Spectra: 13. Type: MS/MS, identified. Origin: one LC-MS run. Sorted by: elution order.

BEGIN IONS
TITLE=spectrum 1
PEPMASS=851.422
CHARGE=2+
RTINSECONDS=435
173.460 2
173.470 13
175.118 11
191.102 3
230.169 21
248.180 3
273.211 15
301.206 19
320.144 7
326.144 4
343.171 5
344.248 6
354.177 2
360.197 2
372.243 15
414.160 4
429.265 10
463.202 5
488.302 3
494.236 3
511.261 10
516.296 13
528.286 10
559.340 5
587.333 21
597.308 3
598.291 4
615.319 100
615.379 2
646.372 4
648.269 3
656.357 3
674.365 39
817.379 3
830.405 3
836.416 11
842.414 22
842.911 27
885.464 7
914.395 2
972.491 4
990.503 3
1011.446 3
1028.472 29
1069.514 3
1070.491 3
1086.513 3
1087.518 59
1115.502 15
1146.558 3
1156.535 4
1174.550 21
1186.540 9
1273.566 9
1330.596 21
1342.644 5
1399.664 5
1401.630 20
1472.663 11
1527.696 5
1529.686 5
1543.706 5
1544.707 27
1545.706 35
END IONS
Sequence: [TMT6plex]-AAGSASPNSDSPAGQR (confidence 99%)
Formula: C65[13C]4H113N22[15N]O27 | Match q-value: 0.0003 | Protein: Glutamyl-tRNA(Gln) amidotransferase subunit B, mitochondrial (CTHT_0000490, G0RXV1) | Protein positions: 443-458 | Taxon: Chaetomium thermophilum
Peak annotations: 175.12 = y1+ | 230.17 = cleaved tag | 273.21 = a1+ | 301.21 = b1+ | 343.17 = y3-NH3+ | 344.25 = a2+ | 354.18 = internal PAGQ | 360.20 = y3+ | 372.24 = b2+ | 414.16 = internal PNSD | 429.27 = b3+ | 488.30 = a4+ | 511.26 = y5-NH3+ | 516.30 = b4+ | 528.29 = y5+ | 559.34 = a5+ | 587.33 = b5+ | 597.31 = y6-H2O+ | 598.29 = y6-NH3+ | 615.32 = y6+ | 646.37 = a6+ | 656.36 = b6-H2O+ | 674.37 = b6+ | 817.38 = y8+ | 842.41 = parent-H2O++ | 842.91 = parent-NH3++ | 885.46 = b8+ | 914.40 = y9-NH3+ | 972.49 = b9+ | 1011.45 = y10-NH3+ | 1028.47 = y10+ | 1069.51 = b10-H2O+ | 1070.49 = b10-NH3+ | 1087.52 = b10+ | 1115.50 = y11+ | 1146.56 = a11+ | 1156.54 = b11-H2O+ | 1174.55 = b11+ | 1186.54 = y12+ | 1273.57 = y13+ | 1330.60 = y14+ | 1342.64 = b13+ | 1399.66 = b14+ | 1401.63 = y15+

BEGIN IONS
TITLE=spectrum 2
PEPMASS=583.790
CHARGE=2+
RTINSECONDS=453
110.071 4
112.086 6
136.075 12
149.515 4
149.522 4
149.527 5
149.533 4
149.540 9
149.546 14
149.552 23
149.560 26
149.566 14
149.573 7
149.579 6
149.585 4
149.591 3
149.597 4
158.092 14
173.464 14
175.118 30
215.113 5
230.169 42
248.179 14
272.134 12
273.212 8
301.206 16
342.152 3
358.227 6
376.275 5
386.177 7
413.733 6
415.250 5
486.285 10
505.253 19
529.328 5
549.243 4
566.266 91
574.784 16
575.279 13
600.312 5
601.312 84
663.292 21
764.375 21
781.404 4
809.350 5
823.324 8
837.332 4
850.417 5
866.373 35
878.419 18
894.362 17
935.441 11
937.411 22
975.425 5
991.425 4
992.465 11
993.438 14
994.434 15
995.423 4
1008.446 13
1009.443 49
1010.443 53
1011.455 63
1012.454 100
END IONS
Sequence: [TMT6plex]-AGGADYNGGR (confidence 99%)
Formula: C45[13C]4H76N15[15N]O17 | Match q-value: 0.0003 | Protein: Putative actin binding protein (CTHT_0010480, G0S0L9) | Protein positions: 136-145 | Taxon: Chaetomium thermophilum
Peak annotations: 112.09 = R-NH3 immonium | 136.08 = Y immonium | 158.09 = y1-NH3+ | 175.12 = y1+ | 215.11 = y2-NH3+ | 230.17 = cleaved tag | 272.13 = y3-NH3+ | 273.21 = a1+ | 301.21 = b1+ | 358.23 = b2+ | 386.18 = y4-NH3+ | 415.25 = b3+ | 486.29 = b4+ | 549.24 = y5-NH3+ | 566.27 = y5+ | 574.78 = parent-H2O++ | 575.28 = parent-NH3++ | 601.31 = b5+ | 764.38 = b6+ | 809.35 = y8+ | 850.42 = a7+ | 866.37 = y9+ | 878.42 = b7+ | 935.44 = b8+ | 975.43 = b9-NH3+ | 992.47 = b9+

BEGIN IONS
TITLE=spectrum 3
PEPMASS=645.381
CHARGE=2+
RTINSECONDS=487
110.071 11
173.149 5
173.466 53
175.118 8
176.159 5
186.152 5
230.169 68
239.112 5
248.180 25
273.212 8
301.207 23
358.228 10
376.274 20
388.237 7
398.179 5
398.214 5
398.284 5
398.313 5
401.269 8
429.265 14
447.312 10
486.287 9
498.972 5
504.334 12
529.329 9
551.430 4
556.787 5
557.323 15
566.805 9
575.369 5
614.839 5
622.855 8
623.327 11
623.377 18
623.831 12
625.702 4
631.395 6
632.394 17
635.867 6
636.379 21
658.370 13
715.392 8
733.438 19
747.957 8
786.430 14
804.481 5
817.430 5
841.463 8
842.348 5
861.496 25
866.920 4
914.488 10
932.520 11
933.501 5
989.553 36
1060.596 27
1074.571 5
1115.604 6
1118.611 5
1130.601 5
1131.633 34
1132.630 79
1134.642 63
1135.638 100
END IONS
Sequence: [TMT6plex]-AGAGATGAQK[TMT6plex] (confidence 99%)
Formula: C49[13C]8H98N14[15N]2O17 | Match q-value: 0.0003 | Protein: RRM domain-containing protein (CTHT_0060260, G0SEZ7) | Protein positions: 184-193 | Taxon: Chaetomium thermophilum
Peak annotations: 230.17 = cleaved tag | 273.21 = a1+ | 301.21 = b1+ | 358.23 = b2+ | 376.27 = y1+ | 401.27 = a3+ | 429.27 = b3+ | 486.29 = b4+ | 504.33 = y2+ | 529.33 = a5+ | 557.32 = b5+ | 575.37 = y3+ | 632.39 = y4+ | 636.38 = parent-H2O++ | 658.37 = b6+ | 715.39 = b7+ | 733.44 = y5+ | 786.43 = b8+ | 804.48 = y6+ | 861.50 = y7+ | 914.49 = b9+ | 989.55 = y9+

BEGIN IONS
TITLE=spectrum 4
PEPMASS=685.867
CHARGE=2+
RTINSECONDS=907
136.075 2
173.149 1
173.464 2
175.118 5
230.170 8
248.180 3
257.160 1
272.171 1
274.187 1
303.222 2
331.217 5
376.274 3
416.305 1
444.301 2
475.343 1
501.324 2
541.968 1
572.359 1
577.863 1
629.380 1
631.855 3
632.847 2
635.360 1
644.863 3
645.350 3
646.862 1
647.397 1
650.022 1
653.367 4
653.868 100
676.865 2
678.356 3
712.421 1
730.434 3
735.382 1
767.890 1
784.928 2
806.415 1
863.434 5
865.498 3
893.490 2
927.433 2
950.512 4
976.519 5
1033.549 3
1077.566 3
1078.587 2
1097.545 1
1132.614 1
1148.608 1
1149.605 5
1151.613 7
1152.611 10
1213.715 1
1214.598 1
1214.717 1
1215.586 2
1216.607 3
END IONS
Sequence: [TMT6plex]-TLGAGTYGM[Oxidation]VR (confidence 99%)
Formula: C56[13C]4H100N15[15N]O18S | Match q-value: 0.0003 | Protein: calcium/calmodulin-dependent protein kinase (CTHT_0057770, G0SCM6) | Protein positions: 28-38 | Taxon: Chaetomium thermophilum
Peak annotations: 136.08 = Y immonium | 175.12 = y1+ | 230.17 = cleaved tag | 257.16 = y2-NH3+ | 274.19 = y2+ | 303.22 = a1+ | 331.22 = b1+ | 416.31 = a2+ | 444.30 = b2+ | 501.32 = b3+ | 572.36 = b4+ | 629.38 = b5+ | 653.87 = parent-CH4SO++ | 676.87 = parent-H2O++ | 678.36 = y6-CH4SO+ | 712.42 = b6-H2O+ | 730.43 = b6+ | 806.42 = y8-CH4SO+ | 863.43 = y9-CH4SO+ | 865.50 = a7+ | 893.49 = b7+ | 927.43 = y9+ | 950.51 = b8+ | 976.52 = y10-CH4SO+ | 1033.55 = b9-CH4SO+ | 1097.55 = b9+ | 1132.61 = b10-CH4SO+

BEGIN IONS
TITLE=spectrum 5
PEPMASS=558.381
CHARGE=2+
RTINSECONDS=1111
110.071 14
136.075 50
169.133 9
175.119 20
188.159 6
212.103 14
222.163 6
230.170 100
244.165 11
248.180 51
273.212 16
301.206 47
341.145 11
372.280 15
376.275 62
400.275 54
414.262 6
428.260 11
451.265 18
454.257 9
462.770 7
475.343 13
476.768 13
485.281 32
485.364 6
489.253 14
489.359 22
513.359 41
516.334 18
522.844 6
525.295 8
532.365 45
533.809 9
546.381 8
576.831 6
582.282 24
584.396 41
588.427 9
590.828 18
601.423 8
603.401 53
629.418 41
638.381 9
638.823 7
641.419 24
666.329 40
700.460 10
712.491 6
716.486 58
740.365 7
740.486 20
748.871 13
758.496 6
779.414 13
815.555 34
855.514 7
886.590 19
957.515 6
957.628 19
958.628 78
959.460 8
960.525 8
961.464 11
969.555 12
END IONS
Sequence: [TMT6plex]-AVLAGVK[TMT6plex] (confidence 99%)
Formula: C46[13C]8H96N10[15N]2O12 | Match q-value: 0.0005 | Protein: Uncharacterized protein (CTHT_0000880, G0RYX1) | Protein positions: 288-294 | Taxon: Chaetomium thermophilum
Peak annotations: 230.17 = cleaved tag | 273.21 = a1+ | 301.21 = b1+ | 372.28 = a2+ | 376.28 = y1+ | 400.28 = b2+ | 475.34 = y2+ | 485.36 = a3+ | 513.36 = b3+ | 532.37 = y3+ | 584.40 = b4+ | 603.40 = y4+ | 641.42 = b5+ | 712.49 = a6+ | 716.49 = y5+ | 740.49 = b6+ | 815.56 = y6+

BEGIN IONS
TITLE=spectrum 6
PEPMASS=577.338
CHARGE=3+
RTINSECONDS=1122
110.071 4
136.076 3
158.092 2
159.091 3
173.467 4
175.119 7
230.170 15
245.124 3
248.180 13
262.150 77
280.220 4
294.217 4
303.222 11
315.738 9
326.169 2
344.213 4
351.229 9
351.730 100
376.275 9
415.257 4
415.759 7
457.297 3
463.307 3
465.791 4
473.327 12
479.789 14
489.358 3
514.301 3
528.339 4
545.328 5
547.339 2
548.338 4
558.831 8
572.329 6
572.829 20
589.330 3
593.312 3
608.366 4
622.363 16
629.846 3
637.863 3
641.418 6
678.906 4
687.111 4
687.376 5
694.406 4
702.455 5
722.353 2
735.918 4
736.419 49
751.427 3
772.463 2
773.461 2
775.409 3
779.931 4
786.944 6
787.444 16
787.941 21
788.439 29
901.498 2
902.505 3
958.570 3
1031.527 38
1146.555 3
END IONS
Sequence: [TMT6plex]-NIALMEAERPK[TMT6plex] (confidence 90%)
Formula: C70[13C]8H134N18[15N]2O21S | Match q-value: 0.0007 | Protein: Putative ubiquitin fusion degradation protein (CTHT_0001560, G0RZ35) | Protein positions: 558-568 | Taxon: Chaetomium thermophilum
Peak annotations: 230.17 = cleaved tag | 344.21 = b1+ | 376.28 = y1+ | 415.26 = y5++ | 457.30 = b2+ | 473.33 = y2+ | 528.34 = b3+ | 641.42 = b4+ | 772.46 = b5+ | 901.50 = b6+

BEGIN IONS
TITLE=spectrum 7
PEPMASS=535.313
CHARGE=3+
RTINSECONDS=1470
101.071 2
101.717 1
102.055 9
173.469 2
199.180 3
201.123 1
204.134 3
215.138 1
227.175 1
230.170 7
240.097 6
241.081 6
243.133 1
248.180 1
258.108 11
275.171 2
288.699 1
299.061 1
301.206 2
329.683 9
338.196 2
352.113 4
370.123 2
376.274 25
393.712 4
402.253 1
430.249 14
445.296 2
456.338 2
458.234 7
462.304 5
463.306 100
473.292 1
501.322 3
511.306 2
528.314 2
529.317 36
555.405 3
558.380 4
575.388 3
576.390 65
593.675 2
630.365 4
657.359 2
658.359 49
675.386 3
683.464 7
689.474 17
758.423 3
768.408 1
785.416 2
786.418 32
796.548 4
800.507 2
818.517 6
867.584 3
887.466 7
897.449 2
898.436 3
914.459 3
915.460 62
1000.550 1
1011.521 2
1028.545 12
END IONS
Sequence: [TMT6plex]-AEVEQELLSK[TMT6plex] (confidence 99%)
Formula: C65[13C]8H124N14[15N]2O23 | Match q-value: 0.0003 | Protein: AMP-activated protein kinase glycogen-binding domain-containing protein (CTHT_0046280, G0S9L1) | Protein positions: 404-413 | Taxon: Chaetomium thermophilum
Peak annotations: 101.07 = Q immonium | 102.06 = E immonium | 199.18 = internal LL-CO | 201.12 = internal LS | 215.14 = internal EL-CO | 227.18 = internal LL | 230.17 = cleaved tag | 240.10 = internal EQ-H2O | 243.13 = internal EL | 258.11 = internal EQ | 288.70 = y3++ | 301.21 = b1+ | 376.27 = y1+ | 402.25 = a2+ | 430.25 = b2+ | 445.30 = y2-H2O+ | 463.31 = y2+ | 501.32 = a3+ | 511.31 = b3-H2O+ | 529.32 = b3+ | 558.38 = y3-H2O+ | 576.39 = y3+ | 630.37 = a4+ | 658.36 = b4+ | 689.47 = y4+ | 758.42 = a5+ | 768.41 = b5-H2O+ | 786.42 = b5+ | 800.51 = y5-H2O+ | 818.52 = y5+ | 887.47 = a6+ | 897.45 = b6-H2O+ | 898.44 = b6-NH3+ | 915.46 = b6+ | 1000.55 = a7+ | 1011.52 = b7-NH3+ | 1028.55 = b7+

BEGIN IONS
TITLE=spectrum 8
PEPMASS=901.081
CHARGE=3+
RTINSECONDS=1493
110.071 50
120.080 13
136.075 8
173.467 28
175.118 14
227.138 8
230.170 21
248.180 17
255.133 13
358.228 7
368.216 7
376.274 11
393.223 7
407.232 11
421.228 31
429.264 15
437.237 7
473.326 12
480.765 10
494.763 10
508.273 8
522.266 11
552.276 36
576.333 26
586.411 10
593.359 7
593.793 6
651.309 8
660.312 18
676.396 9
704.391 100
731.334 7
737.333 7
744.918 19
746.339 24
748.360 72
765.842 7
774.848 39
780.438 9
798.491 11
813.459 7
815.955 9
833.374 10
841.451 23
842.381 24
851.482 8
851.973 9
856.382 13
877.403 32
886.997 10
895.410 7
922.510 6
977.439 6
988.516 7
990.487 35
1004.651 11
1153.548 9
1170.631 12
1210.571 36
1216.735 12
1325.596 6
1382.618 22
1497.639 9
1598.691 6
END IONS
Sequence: [TMT6plex]-QAFQHFDTDGDGYIEPEEFAR (confidence 99%)
Formula: C118[13C]4H170N29[15N]O40 | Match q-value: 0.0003 | Protein: Mitochondrial aspartate-glutamate transporter AGC1 (CTHT_0052990, G0SDU1) | Protein positions: 181-201 | Taxon: Chaetomium thermophilum
Peak annotations: 110.07 = H immonium | 120.08 = F immonium | 136.08 = Y immonium | 175.12 = y1+ | 230.17 = cleaved tag | 358.23 = b1+ | 393.22 = y3+ | 421.23 = b5++ | 429.26 = b2+ | 494.76 = b6++ | 522.27 = y4+ | 552.28 = b7++ | 576.33 = b3+ | 593.79 = b8-H2O++ | 651.31 = y5+ | 660.31 = b9++ | 676.40 = a4+ | 704.39 = b4+ | 731.33 = y6-NH3+ | 737.33 = b11-H2O++ | 746.34 = b11++ | 748.36 = y6+ | 765.84 = b12-H2O++ | 774.85 = b12++ | 813.46 = a5+ | 841.45 = b5+ | 856.38 = b13++ | 877.40 = y7+ | 895.41 = parent-NH3+++ | 977.44 = b15++ | 988.52 = b6+ | 990.49 = y8+ | 1153.55 = y9+ | 1210.57 = y10+ | 1325.60 = y11+ | 1382.62 = y12+ | 1497.64 = y13+ | 1598.69 = y14+

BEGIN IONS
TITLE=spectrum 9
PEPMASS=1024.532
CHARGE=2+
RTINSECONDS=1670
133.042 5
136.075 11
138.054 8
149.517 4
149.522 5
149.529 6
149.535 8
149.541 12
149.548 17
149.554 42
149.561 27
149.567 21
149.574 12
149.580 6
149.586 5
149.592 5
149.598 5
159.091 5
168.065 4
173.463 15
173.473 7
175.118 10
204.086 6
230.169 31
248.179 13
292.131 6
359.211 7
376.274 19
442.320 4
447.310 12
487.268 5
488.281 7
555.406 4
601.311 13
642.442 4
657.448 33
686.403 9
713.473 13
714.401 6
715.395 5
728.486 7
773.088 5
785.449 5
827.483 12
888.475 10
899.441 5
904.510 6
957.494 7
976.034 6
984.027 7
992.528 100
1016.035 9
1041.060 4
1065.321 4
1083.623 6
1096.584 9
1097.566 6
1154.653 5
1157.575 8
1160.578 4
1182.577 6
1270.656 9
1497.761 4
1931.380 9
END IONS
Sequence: [TMT6plex]-EGANILM[Oxidation]ADISAEALER (confidence 90%)
Formula: C83[13C]4H147N22[15N]O31S | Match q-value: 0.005 | Protein: Putative short-chain protein (CTHT_0010790, G0S0P8) | Protein positions: 33-49 | Taxon: Chaetomium thermophilum
Peak annotations: 175.12 = y1+ | 230.17 = cleaved tag | 359.21 = b1+ | 487.27 = b3+ | 488.28 = y4+ | 601.31 = b4+ | 686.40 = a5+ | 714.40 = b5+ | 827.48 = b6+ | 888.48 = y8+ | 957.49 = b7-NH3+ | 992.53 = parent-CH4SO++ | 1096.58 = b9-CH4SO+ | 1157.58 = y11-CH4SO+ | 1160.58 = b9+ | 1270.66 = y12-CH4SO+

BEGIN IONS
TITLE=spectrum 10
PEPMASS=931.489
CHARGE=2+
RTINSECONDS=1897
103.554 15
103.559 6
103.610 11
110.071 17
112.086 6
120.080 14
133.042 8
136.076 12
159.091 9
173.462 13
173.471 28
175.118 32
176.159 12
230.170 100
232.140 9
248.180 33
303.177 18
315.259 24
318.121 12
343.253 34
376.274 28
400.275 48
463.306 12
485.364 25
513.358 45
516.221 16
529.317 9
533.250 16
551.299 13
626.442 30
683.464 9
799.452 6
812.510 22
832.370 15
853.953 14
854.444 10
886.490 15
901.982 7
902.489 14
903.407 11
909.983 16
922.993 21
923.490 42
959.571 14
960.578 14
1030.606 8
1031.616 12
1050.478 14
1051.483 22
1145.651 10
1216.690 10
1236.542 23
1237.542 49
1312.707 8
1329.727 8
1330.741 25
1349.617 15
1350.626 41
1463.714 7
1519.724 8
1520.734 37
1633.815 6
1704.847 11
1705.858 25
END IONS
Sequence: [TMT6plex]-LGILGEFAGGANPTC[Carbamidomethyl]R (confidence 99%)
Formula: C78[13C]4H133N22[15N]O24S | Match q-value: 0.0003 | Protein: cellulase (CTHT_0055880, G0SC45) | Protein positions: 323-338 | Taxon: Chaetomium thermophilum
Peak annotations: 112.09 = R-NH3 immonium | 120.08 = F immonium | 133.04 = C(cam) immonium | 175.12 = y1+ | 230.17 = cleaved tag | 315.26 = a1+ | 318.12 = y2-NH3+ | 343.25 = b1+ | 400.28 = b2+ | 485.36 = a3+ | 513.36 = b3+ | 516.22 = y4-NH3+ | 533.25 = y4+ | 626.44 = b4+ | 683.46 = b5+ | 812.51 = b6+ | 832.37 = y8+ | 903.41 = y9+ | 959.57 = b7+ | 960.58 = b7+ isotope | 1030.61 = b8+ | 1050.48 = y10+ | 1236.54 = y12+ | 1312.71 = b12-NH3+ | 1329.73 = b12+ | 1349.62 = y13+ | 1519.72 = y15+

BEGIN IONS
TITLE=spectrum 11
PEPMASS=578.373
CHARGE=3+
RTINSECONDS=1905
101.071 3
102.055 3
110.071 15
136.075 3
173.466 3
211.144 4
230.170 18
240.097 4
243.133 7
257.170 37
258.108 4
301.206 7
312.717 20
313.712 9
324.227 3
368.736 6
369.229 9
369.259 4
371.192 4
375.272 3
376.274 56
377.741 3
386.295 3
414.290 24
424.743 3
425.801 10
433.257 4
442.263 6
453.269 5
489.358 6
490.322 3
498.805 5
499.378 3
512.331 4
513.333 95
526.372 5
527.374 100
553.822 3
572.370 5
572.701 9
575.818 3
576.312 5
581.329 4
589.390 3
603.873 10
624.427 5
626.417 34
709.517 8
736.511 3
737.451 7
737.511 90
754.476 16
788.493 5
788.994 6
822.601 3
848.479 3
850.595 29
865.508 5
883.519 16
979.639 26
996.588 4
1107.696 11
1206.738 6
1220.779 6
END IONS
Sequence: [TMT6plex]-AIIPLLEQLHK[TMT6plex] (confidence 99%)
Formula: C76[13C]8H143N17[15N]2O19 | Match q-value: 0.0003 | Protein: Uncharacterized protein (CTHT_0056830, G0SCD5) | Protein positions: 314-324 | Taxon: Chaetomium thermophilum
Peak annotations: 101.07 = Q immonium | 102.06 = E immonium | 110.07 = H immonium | 211.14 = internal IP | 230.17 = cleaved tag | 240.10 = internal EQ-H2O | 243.13 = internal LE | 257.17 = y2++ | 258.11 = internal EQ | 301.21 = b1+ | 313.71 = y3++ | 324.23 = internal IIP | 369.23 = y4-NH3++ | 371.19 = internal LEQ | 376.27 = y1+ | 377.74 = y4++ | 386.30 = a2+ | 414.29 = b2+ | 433.26 = y5-H2O++ | 442.26 = y5++ | 453.27 = internal PLLE | 498.81 = y6++ | 499.38 = a3+ | 513.33 = y2+ | 527.37 = b3+ | 572.37 = parent-H2O+++ | 572.70 = parent-NH3+++ | 581.33 = internal PLLEQ | 603.87 = y8++ | 624.43 = b4+ | 626.42 = y3+ | 709.52 = a5+ | 737.45 = y4-NH3+ | 737.51 = b5+ | 754.48 = y4+ | 822.60 = a6+ | 850.60 = b6+ | 865.51 = y5-H2O+ | 883.52 = y5+ | 979.64 = b7+ | 1107.70 = b8+ | 1206.74 = y8+ | 1220.78 = b9+

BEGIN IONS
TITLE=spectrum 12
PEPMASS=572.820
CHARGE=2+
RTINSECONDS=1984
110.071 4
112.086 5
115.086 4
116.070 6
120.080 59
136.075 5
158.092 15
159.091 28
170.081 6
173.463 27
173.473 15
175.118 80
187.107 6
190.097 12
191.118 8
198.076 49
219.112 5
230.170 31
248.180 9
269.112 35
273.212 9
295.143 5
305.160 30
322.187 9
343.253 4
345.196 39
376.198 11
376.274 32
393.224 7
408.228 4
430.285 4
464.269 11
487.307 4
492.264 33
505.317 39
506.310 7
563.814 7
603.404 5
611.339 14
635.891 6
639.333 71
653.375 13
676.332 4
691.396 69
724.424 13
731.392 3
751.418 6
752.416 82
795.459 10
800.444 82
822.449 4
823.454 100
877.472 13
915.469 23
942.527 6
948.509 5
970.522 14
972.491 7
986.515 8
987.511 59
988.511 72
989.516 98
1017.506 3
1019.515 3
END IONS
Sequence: [TMT6plex]-DFFLAFR (confidence 99%)
Formula: C54[13C]4H82N11[15N]O12 | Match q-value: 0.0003 | Protein: J domain-containing protein (CTHT_0060520, G0SF21) | Protein positions: 630-636 | Taxon: Chaetomium thermophilum
Peak annotations: 112.09 = R-NH3 immonium | 120.08 = F immonium | 158.09 = y1-NH3+ | 175.12 = y1+ | 191.12 = internal AF-CO | 219.11 = internal AF | 230.17 = cleaved tag | 295.14 = internal FF | 305.16 = y2-NH3+ | 322.19 = y2+ | 345.20 = b1+ | 376.20 = y3-NH3+ | 393.22 = y3+ | 408.23 = internal FFL | 464.27 = a2+ | 492.26 = b2+ | 506.31 = y4+ | 563.81 = parent-H2O++ | 611.34 = a3+ | 639.33 = b3+ | 653.38 = y5+ | 724.42 = a4+ | 752.42 = b4+ | 795.46 = a5+ | 800.44 = y6+ | 823.45 = b5+ | 942.53 = a6+ | 970.52 = b6+

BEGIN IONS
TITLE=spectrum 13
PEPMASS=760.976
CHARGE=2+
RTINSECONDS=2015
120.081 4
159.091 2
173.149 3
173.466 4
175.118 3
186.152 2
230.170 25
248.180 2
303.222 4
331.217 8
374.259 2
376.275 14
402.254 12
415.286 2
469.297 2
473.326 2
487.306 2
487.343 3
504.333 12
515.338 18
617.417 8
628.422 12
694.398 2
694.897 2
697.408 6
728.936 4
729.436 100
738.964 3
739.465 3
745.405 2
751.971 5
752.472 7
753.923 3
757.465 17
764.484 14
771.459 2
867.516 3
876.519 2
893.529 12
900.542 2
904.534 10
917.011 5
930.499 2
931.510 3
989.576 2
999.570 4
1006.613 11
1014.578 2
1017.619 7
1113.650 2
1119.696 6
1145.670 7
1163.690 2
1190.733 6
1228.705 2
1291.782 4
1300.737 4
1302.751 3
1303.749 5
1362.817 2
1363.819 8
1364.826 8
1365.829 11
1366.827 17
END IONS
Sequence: [TMT6plex]-TALLEFLQK[TMT6plex] (confidence 99%)
Formula: C66[13C]8H123N13[15N]2O18 | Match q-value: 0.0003 | Protein: Nudix hydrolase domain-containing protein (CTHT_0074180, G0SI19) | Protein positions: 249-257 | Taxon: Chaetomium thermophilum
Peak annotations: 120.08 = F immonium | 230.17 = cleaved tag | 303.22 = a1+ | 331.22 = b1+ | 374.26 = a2+ | 376.28 = y1+ | 402.25 = b2+ | 487.31 = y2-NH3+ | 487.34 = a3+ | 504.33 = y2+ | 515.34 = b3+ | 617.42 = y3+ | 628.42 = b4+ | 751.97 = parent-H2O++ | 752.47 = parent-H2O++ isotope | 757.47 = b5+ | 764.48 = y4+ | 893.53 = y5+ | 904.53 = b6+ | 989.58 = y6-NH3+ | 1006.61 = y6+ | 1017.62 = b7+ | 1119.70 = y7+ | 1145.67 = b8+ | 1190.73 = y8+

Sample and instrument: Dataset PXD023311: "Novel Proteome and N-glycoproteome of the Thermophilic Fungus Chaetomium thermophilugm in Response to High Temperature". The sample was prepared from Thermochaetoides thermophila. Recorded for this sample: strain: CGMCC 3.17990; material: mycelium; medium: CCM medium; time: 3 days growth; temperature: 30, 50 and 55 °C mixed in one TMT set; fraction: 8. Protease for the digest: trypsin. Spectra from Q Exactive Plus, fragmentation method HCD.